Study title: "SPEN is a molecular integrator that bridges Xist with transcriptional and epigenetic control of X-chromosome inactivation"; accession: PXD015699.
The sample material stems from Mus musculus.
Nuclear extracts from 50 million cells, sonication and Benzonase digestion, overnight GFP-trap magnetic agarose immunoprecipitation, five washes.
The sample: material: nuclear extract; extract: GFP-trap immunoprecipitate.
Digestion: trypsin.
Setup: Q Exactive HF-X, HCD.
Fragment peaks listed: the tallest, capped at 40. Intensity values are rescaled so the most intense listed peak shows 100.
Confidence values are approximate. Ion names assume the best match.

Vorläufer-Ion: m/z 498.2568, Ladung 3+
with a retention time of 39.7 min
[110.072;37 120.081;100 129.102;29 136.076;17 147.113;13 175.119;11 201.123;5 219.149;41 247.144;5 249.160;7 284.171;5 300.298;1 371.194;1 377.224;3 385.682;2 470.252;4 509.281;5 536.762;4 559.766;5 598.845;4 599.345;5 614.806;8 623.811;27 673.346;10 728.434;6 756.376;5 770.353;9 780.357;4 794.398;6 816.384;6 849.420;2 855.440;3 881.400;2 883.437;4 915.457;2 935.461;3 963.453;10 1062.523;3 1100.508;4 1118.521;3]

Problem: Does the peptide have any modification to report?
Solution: No, none.

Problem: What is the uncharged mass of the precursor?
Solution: The neutral mass is 1491.749 Da, from (m/z − 1.00728) × 3.

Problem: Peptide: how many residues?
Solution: A total of 12 residues.

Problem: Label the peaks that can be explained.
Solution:
147.113 y1 +K
284.171 y2 +H
509.281 y8²⁺
623.811 y10²⁺ +ND
673.346 y11²⁺ +V
247.144 b2 +FV
1062.523 b9
129.102 y1-H2O
614.806 y10-H2O²⁺
219.149 a2
110.072 imm H
120.081 imm F

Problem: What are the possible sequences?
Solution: FVNDTLRSEFHK
Confidence: 99%
Lower-ranked matches: none

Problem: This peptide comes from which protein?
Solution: Spliceosome-associated protein CWC15 homolog (Cwc15, Q9JHS9), residues 210 to 221.

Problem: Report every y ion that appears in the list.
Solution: y1, y2, y8, y10 and y11.

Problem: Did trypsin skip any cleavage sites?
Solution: Yes: after R7 (1 in all).

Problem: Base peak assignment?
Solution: m/z 120.081 is imm F: the immonium ion of phenylalanine.